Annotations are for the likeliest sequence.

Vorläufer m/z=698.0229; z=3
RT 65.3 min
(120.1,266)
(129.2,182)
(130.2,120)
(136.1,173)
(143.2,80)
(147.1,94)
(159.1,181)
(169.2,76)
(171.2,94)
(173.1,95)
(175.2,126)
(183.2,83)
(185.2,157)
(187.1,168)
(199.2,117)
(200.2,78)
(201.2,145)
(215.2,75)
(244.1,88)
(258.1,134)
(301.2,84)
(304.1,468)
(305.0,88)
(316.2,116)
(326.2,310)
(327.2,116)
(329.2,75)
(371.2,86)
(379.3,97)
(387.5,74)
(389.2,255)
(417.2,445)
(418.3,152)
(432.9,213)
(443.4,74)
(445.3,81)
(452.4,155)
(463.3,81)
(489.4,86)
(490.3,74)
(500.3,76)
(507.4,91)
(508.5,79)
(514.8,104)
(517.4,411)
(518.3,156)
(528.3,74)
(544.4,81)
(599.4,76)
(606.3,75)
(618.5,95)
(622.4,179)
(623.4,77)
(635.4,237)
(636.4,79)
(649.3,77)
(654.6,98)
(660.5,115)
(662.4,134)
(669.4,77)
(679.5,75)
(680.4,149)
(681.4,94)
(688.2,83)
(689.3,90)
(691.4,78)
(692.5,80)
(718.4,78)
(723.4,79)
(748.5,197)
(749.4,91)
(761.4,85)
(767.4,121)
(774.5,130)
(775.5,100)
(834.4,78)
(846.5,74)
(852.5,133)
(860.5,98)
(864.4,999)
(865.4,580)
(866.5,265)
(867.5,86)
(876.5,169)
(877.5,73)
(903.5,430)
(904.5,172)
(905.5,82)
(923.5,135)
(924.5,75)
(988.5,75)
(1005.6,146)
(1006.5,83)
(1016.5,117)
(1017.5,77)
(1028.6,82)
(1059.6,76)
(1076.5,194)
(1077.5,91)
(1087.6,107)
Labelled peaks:
  175.2 y1 +R
  379.3 y3 +GF
  507.4 y4 +Q
  635.4 y5 +Q
  748.5 y6 +I
  876.5 y7 +Q
  1005.6 y8 +E
  1076.5 y9 +A
  171.2 b1 +(cam)-I
  774.5 b6
  903.5 b7 +E
  452.4 b7 2+
  1016.5 b8 +L
  1087.6 b9 +A
  544.4 b9 2+
  143.2 a1
  120.1 imm. F
  636.4 y5 isotope
  749.4 y6 isotope
  877.5 y7 isotope
  904.5 b7 isotope
  1006.5 y8 isotope
  1017.5 b8 isotope
  1077.5 y9 isotope
Assignment: (cam)-IRADFNELAEQIQQGFR (0.75)

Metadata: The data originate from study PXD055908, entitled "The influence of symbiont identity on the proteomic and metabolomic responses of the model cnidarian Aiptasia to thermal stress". The sample was prepared from Exaiptasia diaphana. Host fraction separated from symbionts by centrifugation, freeze-dried; proteins from metabolite-extraction pellet by filter-aided prep (SDC, reduction, alkylation, trypsin), C18 desalting; nanoLC C18 gradient, Orbitrap Fusion Lumos DDA top-20 HCD, ion-trap MS2. Conditions of this sample: material: host tissue fraction (symbionts removed). Proteins were proteolysed with trypsin. The peptide ions were fragmented by HCD; the mass spectrometer was Orbitrap Fusion Lumos. The fragment scans are low resolution (about ±0.5 m/z).